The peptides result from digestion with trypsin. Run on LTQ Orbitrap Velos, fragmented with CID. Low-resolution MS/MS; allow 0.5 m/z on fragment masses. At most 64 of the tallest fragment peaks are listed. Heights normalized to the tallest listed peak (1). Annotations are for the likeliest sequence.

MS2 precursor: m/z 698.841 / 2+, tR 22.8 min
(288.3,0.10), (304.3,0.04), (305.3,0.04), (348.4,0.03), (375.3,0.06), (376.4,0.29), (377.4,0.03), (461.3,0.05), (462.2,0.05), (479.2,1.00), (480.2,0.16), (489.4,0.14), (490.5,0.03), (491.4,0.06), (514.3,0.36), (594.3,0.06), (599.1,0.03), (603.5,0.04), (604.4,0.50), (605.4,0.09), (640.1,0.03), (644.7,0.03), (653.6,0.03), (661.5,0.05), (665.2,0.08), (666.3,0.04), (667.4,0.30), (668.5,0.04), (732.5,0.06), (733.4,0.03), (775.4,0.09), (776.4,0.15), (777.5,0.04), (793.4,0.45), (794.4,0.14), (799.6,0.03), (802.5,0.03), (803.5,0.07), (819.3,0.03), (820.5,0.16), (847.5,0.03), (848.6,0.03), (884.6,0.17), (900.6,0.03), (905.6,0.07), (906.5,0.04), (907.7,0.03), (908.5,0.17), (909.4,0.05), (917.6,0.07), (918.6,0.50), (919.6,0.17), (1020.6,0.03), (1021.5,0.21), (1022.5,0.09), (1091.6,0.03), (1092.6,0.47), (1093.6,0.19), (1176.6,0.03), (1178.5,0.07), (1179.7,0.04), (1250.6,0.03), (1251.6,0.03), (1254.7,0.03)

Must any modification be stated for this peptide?
The answer is yes: an iTRAQ 8-plex tag on the N-terminus and carbamidomethylation on C9.

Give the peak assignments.
479.2 [y4], 594.3 [y5], 793.4 [y7], 908.5 [y8], 1021.5 [y9], 376.4 [b1], 489.4 [b2], 604.4 [b3], 732.5 [b4], 803.5 [b5], 918.6 [b6], 462.2 [y4-NH3], 775.4 [y7-H2O], 776.4 [y7-NH3], 900.6 [b6-H2O], 348.4 [a1], 377.4 [b1 13C], 480.2 [y4 13C], 490.5 [b2 13C], 605.4 [b3 13C], 733.4 [b4 13C], 777.5 [y7-NH3 13C], 794.4 [y7 13C], 909.4 [y8 13C], 919.6 [b6 13C], 1022.5 [y9 13C]

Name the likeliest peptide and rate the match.
1. [iTRAQ8plex]-ALDQADSGC[Carbamidomethyl]R, firm

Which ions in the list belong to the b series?
b1, b2, b3, b4, b5 and b6.

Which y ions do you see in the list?
y4, y5, y7, y8 and y9.

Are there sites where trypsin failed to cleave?
Zero missed sites.